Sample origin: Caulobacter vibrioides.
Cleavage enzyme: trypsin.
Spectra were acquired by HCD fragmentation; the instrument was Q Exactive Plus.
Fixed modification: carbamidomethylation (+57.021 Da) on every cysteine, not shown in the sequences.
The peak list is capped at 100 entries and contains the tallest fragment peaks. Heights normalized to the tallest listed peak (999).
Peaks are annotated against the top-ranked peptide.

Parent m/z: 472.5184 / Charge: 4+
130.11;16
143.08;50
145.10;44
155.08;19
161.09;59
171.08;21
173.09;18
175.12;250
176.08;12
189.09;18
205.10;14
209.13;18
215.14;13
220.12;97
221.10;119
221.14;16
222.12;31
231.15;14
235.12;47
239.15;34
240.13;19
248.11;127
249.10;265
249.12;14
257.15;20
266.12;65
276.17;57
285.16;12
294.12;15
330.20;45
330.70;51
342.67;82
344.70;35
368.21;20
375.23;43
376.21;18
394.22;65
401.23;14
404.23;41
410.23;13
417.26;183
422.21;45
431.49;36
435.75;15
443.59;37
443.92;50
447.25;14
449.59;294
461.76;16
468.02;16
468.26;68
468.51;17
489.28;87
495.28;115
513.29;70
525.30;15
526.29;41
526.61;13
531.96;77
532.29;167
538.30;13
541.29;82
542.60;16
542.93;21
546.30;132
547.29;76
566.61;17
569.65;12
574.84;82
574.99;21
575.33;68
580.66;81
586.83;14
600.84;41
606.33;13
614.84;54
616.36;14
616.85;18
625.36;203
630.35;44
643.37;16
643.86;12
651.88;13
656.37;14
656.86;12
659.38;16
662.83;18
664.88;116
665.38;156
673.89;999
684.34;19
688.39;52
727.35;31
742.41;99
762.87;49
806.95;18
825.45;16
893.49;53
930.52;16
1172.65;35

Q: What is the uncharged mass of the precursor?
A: 1886.044 Da = 4 × (m/z − 1.00728).

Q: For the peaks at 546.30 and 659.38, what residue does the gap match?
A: The gap amounts to 113.08; the matching residue is leucine or isoleucine (L/I) at residue mass 113.08.

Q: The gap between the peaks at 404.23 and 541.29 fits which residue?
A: Measured gap 137.06 versus residue mass 137.06: a match to histidine (H).

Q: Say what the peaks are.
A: 175.12: y1 | 209.13: y4^2 | 235.12: internal-HP | 266.12: internal-QH | 276.17: b2 | 330.20: y6^2 | 394.22: internal-KQH | 404.23: b3 | 410.23: b10^3 | 417.26: y4 | 435.75: y15^4 | 447.25: y8^2 | 449.59: y12^3 | 468.02: precursor-H2O^4 | 468.26: precursor-NH3^4 | 468.51: precursor-NH3^4 13C | 495.28: y13^3 | 513.29: a4 | 525.30: y9^2 | 541.29: b4 | 546.30: y5 | 574.84: y10^2 | 580.66: y15^3 | 606.33: b10-NH3^2 | 614.84: b10^2 | 616.36: y11-H2O^2 | 616.85: y11-NH3^2 | 625.36: y11^2 | 659.38: y6 | 664.88: y12-H2O^2 | 665.38: y12-NH3^2 | 673.89: y12^2 | 688.39: internal-PTVRPH | 742.41: y13^2 | 893.49: y8

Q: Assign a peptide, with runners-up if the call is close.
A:
  FKQHPTVRPHLEGGKR, 99%